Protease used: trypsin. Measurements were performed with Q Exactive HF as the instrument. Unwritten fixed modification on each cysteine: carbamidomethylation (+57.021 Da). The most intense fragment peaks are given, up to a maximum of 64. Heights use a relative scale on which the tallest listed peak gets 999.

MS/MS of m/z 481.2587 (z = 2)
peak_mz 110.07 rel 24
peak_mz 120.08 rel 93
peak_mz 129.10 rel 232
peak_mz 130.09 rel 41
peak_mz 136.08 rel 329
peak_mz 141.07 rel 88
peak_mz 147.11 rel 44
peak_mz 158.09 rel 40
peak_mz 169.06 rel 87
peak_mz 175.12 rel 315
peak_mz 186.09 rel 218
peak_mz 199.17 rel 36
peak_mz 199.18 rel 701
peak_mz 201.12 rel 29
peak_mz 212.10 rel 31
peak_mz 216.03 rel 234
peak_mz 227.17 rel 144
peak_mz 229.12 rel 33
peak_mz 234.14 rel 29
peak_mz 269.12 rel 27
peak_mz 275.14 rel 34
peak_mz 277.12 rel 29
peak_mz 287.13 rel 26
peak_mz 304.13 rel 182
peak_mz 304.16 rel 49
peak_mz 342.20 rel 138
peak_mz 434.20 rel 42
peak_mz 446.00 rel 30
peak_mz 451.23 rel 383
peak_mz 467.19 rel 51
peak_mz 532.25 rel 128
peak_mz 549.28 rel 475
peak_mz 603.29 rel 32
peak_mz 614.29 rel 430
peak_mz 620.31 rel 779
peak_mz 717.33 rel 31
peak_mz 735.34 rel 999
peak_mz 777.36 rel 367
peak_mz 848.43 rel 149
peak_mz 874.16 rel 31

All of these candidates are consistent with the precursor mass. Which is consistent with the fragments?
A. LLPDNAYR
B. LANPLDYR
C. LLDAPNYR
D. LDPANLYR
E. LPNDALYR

Candidate C, LLDAPNYR. Compare the matched b and y ions: 4 for A, 2 for B, 8 for C, 3 for D and 2 for E.

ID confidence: near certain
Peak labels: 136.08 imm(Y), 158.09 y1-NH3, 175.12 y1, 199.18 a2, 201.12 int LD-CO, 212.10 int PN, 227.17 b2, 229.12 int LD, 275.14 y4++, 342.20 b3, 532.25 y4-NH3, 549.28 y4, 603.29 y5-NH3, 620.31 y5, 717.33 y6-H2O, 735.34 y6, 848.43 y7